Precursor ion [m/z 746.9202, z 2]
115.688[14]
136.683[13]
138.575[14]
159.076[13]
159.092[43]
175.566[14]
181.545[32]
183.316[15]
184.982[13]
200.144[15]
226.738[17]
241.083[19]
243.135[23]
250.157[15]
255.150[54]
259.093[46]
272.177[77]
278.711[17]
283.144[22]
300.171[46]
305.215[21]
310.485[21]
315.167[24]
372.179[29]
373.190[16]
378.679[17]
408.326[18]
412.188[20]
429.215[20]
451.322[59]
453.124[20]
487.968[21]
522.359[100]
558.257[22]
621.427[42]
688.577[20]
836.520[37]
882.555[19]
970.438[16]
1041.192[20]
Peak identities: 159.092 is immonium W, 241.083 is int EE-18, 243.135 is int LE, 259.093 is int EE, 272.177 is a2, 300.171 is b2, 305.215 is intact tag, 315.167 is int VSQ, 372.179 is int LEE, 429.215 is b3, 451.322 is y1, 522.359 is y2, 558.257 is b4, 621.427 is y3, 836.520 is y5
What it could be:
- WLEEVSQVAK(+304.21) | confident, 99%
Matched intensity: 56% | Bond coverage: 7 of 9 | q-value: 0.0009 | Order not shown by the fragments: W1-L2, S6-Q7

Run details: The sample was obtained from Mus musculus. The sample: strain: Ts65Dn x B6C3F1 offspring; material: cerebral cortex synaptic fraction; extract: Triton-insoluble synaptic fraction. The peptides result from digestion with trypsin. Spectrometer: Orbitrap Fusion.